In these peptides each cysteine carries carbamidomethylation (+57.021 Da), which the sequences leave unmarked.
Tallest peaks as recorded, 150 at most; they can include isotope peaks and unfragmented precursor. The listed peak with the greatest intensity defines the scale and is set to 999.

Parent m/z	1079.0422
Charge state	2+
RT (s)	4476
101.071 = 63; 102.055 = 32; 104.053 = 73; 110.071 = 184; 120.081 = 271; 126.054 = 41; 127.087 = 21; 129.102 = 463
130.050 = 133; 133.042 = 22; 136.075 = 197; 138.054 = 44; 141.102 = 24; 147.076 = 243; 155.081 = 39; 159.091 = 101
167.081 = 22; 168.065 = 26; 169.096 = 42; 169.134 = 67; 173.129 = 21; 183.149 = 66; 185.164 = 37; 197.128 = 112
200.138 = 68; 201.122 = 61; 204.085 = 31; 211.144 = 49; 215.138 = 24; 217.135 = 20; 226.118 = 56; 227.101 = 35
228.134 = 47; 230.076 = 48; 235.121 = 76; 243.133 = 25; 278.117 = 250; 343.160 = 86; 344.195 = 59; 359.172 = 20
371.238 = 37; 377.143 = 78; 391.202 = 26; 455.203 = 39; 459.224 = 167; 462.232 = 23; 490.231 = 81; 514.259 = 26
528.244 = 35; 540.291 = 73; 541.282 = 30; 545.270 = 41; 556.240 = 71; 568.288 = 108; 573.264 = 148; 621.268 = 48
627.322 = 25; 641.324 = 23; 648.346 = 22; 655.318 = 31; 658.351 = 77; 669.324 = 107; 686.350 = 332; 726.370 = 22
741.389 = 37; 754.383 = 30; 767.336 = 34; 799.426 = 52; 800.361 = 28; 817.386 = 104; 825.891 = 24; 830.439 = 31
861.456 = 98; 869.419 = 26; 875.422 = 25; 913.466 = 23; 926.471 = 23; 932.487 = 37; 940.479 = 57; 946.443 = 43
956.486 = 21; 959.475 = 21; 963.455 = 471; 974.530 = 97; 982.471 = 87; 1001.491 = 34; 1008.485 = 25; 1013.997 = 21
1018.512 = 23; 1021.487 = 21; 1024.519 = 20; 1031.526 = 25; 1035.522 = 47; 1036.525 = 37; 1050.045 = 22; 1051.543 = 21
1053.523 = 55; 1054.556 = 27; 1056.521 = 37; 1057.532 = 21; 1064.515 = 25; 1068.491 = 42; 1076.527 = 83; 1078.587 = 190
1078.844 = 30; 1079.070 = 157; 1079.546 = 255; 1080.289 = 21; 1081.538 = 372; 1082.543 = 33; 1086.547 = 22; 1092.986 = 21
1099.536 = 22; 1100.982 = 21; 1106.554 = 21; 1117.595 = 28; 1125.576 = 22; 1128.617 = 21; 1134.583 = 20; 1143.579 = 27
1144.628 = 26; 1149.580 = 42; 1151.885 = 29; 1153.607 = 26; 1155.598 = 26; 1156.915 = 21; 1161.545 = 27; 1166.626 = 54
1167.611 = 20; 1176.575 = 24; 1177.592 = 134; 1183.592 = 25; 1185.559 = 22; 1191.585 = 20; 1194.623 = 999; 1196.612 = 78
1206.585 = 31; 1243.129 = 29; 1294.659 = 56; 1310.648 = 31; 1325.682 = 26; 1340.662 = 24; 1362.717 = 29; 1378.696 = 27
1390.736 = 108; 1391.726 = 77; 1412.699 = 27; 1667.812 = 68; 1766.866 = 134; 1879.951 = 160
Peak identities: 147.076 = y1 +Q, 278.117 = y2 +M, 391.202 = y3 +L, 767.336 = y6 +FDN, 963.455 = y8 +PV, 1076.527 = y9 +L, 455.203 = b4, 568.288 = b5 +I, 655.318 = b6 +S, 754.383 = b7 +V, 982.471 = b9 +NN, 1081.538 = b10 +V, 541.282 = b10(2+), 1194.623 = b11 +L, 1390.736 = b13 +PV, 1766.866 = b16 +FDN, 1879.951 = b17 +L, 940.479 = b17(2+), 130.050 = y1-17, 946.443 = y8-17, 1064.515 = b10-17, 1177.592 = b11-17, 875.422 = b16-17(2+), 540.291 = a5, 627.322 = a6, 1166.626 = a11, 169.134 = int. PV-28, 173.129 = int. IS-28, 183.149 = int. LP-28, 197.128 = int. PV, 200.138 = int. NL-28, 201.122 = int. IS, 211.144 = int. LP, 228.134 = int. NL, 230.076 = int. DN, 343.160 = int. DNL, 344.195 = int. PVF, 359.172 = int. NLM, 377.143 = int. FDN, 459.224 = int. PVFD, 490.231 = int. FDNL, 573.264 = int. PVFDN, 648.346 = int. PHISVN, 686.350 = int. PVFDNL, 101.071 = immonium Q, 104.053 = immonium M, 110.071 = immonium H, 120.081 = immonium F, 136.075 = immonium Y, 1082.543 = b10 13C
Sequence: GYPHISVNNVLPVFDNLMQ
ID confidence: very high, 99%
Next best: n/a
PTMs: none; Molecular formula: C98H149N25O28S; Calculated mass: 2156.0725 Da; Precursor error: -1.2 ppm

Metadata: The material is from Mus musculus. Tissue homogenised in 6M guanidine HCl, proteins precipitated with 80% acetonitrile, HLB micro-elution SPE, reduction and alkylation; nano and normal flow LC-MS/MS on Ultimate 3000 with Q Exactive Plus, data-dependent acquisition, intact peptide search. The sample: extract: 80% acetonitrile supernatant, HLB solid phase extraction, reduced and alkylated peptides. The peptides were not produced by a protease digestion step.